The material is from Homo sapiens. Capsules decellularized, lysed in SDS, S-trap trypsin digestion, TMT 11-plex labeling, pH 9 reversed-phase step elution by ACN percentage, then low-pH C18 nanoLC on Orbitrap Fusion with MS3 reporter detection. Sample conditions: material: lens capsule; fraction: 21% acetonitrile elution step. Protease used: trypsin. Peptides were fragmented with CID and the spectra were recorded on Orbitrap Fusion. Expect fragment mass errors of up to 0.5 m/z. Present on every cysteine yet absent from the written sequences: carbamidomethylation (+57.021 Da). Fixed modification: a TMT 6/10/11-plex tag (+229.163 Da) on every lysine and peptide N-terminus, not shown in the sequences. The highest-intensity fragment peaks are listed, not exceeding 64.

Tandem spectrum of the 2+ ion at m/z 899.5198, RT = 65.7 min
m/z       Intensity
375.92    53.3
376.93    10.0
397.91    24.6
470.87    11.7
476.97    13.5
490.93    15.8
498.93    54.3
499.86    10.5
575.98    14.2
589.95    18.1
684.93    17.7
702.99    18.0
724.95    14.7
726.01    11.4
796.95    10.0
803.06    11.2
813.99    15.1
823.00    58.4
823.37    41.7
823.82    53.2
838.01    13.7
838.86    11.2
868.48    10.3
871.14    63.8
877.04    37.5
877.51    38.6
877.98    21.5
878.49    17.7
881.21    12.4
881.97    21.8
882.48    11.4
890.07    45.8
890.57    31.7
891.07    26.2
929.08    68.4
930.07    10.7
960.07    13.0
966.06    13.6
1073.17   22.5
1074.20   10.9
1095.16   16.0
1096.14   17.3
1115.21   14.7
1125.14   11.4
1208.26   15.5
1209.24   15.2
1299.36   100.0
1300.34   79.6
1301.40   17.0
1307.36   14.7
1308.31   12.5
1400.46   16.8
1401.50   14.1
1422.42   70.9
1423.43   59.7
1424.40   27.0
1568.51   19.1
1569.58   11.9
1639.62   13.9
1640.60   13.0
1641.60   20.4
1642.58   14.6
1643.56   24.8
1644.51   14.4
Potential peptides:
1. PATPEIQEIVDK (0.99)
Modifications: only the fixed ones; Formula: C75[13C]8H138N16[15N]2O25; Calculated monoisotopic mass: 1797.0290 Da; Bonds covered: 8 of 11; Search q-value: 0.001; Source protein: Cystatin-A (CSTA, P01040); Order taken from the database: P1-A2, P4-E5, Q7-E8
Fragment annotation:
ion	m/z
y9	1299.36
y9 M+1	1300.34
b11	1422.42
b11 M+1	1423.43
b3	498.93
y1	375.92
precursor-H2O²⁺	890.07
b2	397.91
y7	1073.17
y3	589.95
y4	702.99
y10	1400.46
b8	1095.16
y2	490.93
b9	1208.26
b5	724.95
b10	1307.36
y10 M+1	1401.50
b6	838.01
b10 M+1	1308.31
y7 M+1	1074.20
b3 M+1	499.86
y1 M+1	376.93